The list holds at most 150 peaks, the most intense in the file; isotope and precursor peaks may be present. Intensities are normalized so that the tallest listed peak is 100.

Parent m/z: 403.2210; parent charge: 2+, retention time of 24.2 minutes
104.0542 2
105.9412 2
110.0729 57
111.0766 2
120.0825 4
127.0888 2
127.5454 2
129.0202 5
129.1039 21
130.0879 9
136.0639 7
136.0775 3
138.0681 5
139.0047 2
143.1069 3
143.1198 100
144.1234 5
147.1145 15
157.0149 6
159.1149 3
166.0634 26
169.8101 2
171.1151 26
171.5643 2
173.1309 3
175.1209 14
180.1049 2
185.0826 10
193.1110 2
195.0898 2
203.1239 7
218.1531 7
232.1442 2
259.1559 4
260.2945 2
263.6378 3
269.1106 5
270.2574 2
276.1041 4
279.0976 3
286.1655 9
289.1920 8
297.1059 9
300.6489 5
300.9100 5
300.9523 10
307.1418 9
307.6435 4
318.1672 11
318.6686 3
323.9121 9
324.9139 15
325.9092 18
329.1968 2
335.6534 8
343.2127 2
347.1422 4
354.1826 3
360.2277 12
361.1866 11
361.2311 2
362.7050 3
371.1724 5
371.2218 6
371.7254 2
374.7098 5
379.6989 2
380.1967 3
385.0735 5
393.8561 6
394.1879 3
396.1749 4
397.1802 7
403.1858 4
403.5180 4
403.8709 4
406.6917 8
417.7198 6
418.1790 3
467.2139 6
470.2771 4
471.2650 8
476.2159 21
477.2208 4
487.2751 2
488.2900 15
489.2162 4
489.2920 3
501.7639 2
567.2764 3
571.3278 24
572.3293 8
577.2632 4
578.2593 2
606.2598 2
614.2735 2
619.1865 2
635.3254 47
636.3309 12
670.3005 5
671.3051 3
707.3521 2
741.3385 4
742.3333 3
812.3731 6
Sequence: GLM[+15.9949]QAAAK
ID confidence: very high
Chemical formula: C33H60N10O11S
Monoisotopic mass: 804.4164 Da
Share of listed intensity explained: 45%
Precursor neutral mass: 804.427 Da
Explained peaks: 143.1198 (a2+) | 635.3254 (y6+) | 171.1151 (b2+) | 571.3278 (y6-CH4SO+) | 129.1039 (y1-H2O+) | 488.2900 (y5+) | 147.1145 (y1+) | 636.3309 (y6+ iso1) | 360.2277 (y4+) | 318.1672 (y6++) | 286.1655 (y6-CH4SO++) | 130.0879 (y1-NH3+) | 289.1920 (y3+) | 572.3293 (y6-CH4SO+ iso1) | 471.2650 (y5-NH3+) | 218.1531 (y2+) | 371.2218 (precursor-CH4SO++) | 374.7098 (y7++) | 144.1234 (a2+ iso1) | 347.1422 (int M[+15.9949]QA) | 418.1790 (int M[+15.9949]QAA) | 318.6686 (y6++ iso1) | 489.2920 (y5+ iso1) | 104.0542 (imm M) | 361.2311 (y4+ iso1) | 371.7254 (precursor-CH4SO++ iso1)

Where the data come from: Recorded for this sample: material: bacterial cells; medium: meat simulation medium; time: exponential growth phase. The protein sample was treated with trypsin for digestion. MS instrument: Q Exactive HF-X | fragmentation: HCD.